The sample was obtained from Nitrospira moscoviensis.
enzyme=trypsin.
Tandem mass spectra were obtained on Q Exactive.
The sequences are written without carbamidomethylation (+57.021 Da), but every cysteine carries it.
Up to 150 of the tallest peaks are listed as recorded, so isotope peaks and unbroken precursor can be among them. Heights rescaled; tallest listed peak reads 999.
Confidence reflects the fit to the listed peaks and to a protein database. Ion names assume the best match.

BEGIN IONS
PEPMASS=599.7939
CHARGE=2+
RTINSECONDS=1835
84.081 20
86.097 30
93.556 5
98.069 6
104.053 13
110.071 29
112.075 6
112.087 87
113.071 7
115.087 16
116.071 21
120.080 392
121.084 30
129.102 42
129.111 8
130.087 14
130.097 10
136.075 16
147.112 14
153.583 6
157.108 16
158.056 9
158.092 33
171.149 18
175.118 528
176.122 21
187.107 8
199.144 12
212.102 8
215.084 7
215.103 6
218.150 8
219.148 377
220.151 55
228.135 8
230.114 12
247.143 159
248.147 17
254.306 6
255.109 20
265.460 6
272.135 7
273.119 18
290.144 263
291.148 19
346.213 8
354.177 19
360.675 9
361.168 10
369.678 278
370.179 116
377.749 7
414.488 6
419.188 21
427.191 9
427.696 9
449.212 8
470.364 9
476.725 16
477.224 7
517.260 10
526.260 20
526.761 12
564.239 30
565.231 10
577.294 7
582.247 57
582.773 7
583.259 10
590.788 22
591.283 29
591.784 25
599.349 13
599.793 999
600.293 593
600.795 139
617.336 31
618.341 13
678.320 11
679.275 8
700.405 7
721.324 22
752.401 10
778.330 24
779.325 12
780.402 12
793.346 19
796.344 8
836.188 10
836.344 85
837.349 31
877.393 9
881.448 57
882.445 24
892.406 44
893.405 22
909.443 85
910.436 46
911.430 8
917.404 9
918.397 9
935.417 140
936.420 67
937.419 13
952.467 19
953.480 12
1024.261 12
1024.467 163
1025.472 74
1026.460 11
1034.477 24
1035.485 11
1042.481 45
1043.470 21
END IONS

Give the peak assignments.
599.793,precursor^2
600.293,precursor^2 M+1
175.118,y1
120.080,imm(F)
219.148,a2
369.678,y5^2
290.144,y2
1024.467,b8
247.143,b2
935.417,y7-NH3
600.795,precursor^2 M+2
370.179,y5^2 M+1
112.087,imm(R-NH3)
836.344,y6-NH3
909.443,b7
1025.472,b8 M+1
936.420,y7-NH3 M+1
582.247,y4
881.448,a7
220.151,a2 M+1
892.406,b7-NH3
158.092,y1-NH3
837.349,y6-NH3 M+1
617.336,b5
564.239,y4-H2O
121.084,imm(F) M+1
591.283,precursor-NH3^2
591.784,precursor-NH3^2 M+1
882.445,a7 M+1
1034.477,y8-NH3
721.324,y5-NH3
590.788,precursor-H2O^2
893.405,b7-NH3 M+1
176.122,y1 M+1
419.188,y3
526.260,y8^2
291.148,y2 M+1
273.119,y2-NH3
171.149,VV-CO internal
248.147,b2 M+1
476.725,y7^2
136.075,imm(Y)
157.108,y1-H2O
937.419,y7-NH3 M+2
618.341,b5 M+1
780.402,b6
199.144,VV internal
526.761,y8^2 M+1
1035.485,y8-NH3 M+1
361.168,y5-NH3^2
517.260,y8-H2O^2
752.401,a6
360.675,y5-H2O^2
427.696,y6^2 M+1
427.191,y6^2
449.212,RYE internal
346.213,b3
129.111,imm(R)
187.107,VD-CO internal
272.135,y2-H2O
477.224,y7^2 M+1
215.103,VD internal

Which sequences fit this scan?
FVVDRYEDR
Certainty: confident

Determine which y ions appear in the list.
y1, y2, y3, y4, y5, y6, y7 and y8.

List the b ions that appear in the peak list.
b2, b3, b5, b6, b7 and b8.

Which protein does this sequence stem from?
OsmC family protein (NITMOv2_0455, A0A0K2G7D7), residues 78 to 86.

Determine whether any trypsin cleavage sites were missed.
1 missed: after R5.